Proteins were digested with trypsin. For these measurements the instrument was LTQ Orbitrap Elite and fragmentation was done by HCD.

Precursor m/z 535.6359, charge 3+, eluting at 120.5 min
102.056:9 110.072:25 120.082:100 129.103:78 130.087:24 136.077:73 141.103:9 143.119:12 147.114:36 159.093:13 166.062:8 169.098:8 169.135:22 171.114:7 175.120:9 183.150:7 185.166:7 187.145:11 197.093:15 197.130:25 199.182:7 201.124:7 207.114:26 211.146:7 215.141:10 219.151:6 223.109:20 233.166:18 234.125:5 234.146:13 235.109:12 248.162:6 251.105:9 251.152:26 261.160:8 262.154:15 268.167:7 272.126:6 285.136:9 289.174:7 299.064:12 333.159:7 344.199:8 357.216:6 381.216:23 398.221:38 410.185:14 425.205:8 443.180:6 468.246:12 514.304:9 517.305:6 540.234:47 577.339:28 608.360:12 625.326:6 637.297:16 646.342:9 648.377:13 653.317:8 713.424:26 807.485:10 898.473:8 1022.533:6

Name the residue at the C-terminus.
K, that is, lysine.

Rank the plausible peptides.
1. IHFPLVSYAPVFSK [0.99]

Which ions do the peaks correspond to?
120.082 is imm F; 129.103 is y1-H2O+; 136.077 is imm Y; 398.221 is b3+; 147.114 is y1+; 577.339 is y5+; 207.114 is internal YA-CO; 251.152 is b2+; 197.130 is internal PV; 110.072 is imm H; 130.087 is y1-NH3+; 381.216 is y3+; 169.135 is internal PV-CO; 223.109 is internal SY-CO; 234.146 is y2+; 648.377 is y6+; 608.360 is b5+; 235.109 is internal YA; 285.136 is internal HF; 141.103 is internal AP-CO; 251.105 is internal SY; 169.098 is internal AP; 898.473 is y8+; 344.199 is internal PVF; 268.167 is internal APV; 289.174 is y5++; 183.150 is internal PL-CO; 211.146 is internal PL